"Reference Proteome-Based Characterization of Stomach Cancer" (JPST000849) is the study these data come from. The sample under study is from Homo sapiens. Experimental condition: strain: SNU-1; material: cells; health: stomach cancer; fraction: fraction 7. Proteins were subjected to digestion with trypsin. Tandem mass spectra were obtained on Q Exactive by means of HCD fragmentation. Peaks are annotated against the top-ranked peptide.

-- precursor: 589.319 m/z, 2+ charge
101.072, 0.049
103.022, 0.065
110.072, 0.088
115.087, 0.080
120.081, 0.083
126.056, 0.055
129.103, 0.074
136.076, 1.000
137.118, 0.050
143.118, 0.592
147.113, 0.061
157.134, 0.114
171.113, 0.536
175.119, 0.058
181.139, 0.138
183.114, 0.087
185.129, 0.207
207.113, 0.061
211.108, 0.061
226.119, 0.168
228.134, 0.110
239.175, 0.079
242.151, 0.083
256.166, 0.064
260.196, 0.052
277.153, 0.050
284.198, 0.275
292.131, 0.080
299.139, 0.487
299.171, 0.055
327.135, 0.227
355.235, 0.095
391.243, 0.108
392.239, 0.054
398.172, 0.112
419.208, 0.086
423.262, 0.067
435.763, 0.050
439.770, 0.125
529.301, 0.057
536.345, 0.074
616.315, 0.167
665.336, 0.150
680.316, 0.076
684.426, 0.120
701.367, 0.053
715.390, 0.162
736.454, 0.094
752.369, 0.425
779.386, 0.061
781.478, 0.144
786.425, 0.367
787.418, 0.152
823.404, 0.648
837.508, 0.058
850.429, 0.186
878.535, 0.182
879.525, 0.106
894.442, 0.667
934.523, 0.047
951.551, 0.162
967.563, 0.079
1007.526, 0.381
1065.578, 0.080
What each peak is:
ion	m/z
Imm-Y	136.076
y8	894.442
y7	823.404
a2	143.118
b2	171.113
y6	752.369
y9	1007.526
b3	284.198
internal LA	185.129
b9	850.429
y5	665.336
y1	181.139
internal LA-CO	157.134
internal SYF	398.172
b4	355.235
Imm-F	120.081
internal LAA	256.166
Proposed peptides:
- AVLAASSSYFR(+6)	0.99
PTMs: a heavy SILAC label on R11
Formula: C47[13C]6H82N14O16
Calculated mass: 1176.6235 Da
Explained intensity: 54%
Protein match: Nucleus accumbens-associated protein 1 (NACC1, Q96RE7)
Neutral mass: 1176.623 Da